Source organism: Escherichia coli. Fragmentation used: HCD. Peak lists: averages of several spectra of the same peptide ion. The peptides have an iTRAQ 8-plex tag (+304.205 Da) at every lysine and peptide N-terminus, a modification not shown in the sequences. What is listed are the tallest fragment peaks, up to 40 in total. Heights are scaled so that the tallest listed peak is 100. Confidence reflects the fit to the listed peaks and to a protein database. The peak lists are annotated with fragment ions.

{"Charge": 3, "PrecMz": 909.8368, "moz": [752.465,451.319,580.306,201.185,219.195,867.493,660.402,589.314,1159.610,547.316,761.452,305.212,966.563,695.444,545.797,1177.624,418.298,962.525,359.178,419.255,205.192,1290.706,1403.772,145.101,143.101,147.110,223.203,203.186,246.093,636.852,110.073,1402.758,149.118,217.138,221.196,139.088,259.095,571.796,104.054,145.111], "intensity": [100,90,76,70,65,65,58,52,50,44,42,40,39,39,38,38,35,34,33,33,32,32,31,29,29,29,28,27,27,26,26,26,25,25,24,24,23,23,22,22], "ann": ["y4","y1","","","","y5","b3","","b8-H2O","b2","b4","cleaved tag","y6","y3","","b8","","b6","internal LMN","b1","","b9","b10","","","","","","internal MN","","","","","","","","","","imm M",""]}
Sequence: NQLTSNQSILMNLVDGPFK [0.99]
Mods: only the fixed ones
Elemental formula: C106[13C]14H199N31[15N]2O36S
Share of listed intensity explained: 52%
Backbone bonds with an ion: 13 of 18
Order taken from the database: S5-N6, Q7-S8, M11-L13, P17-F18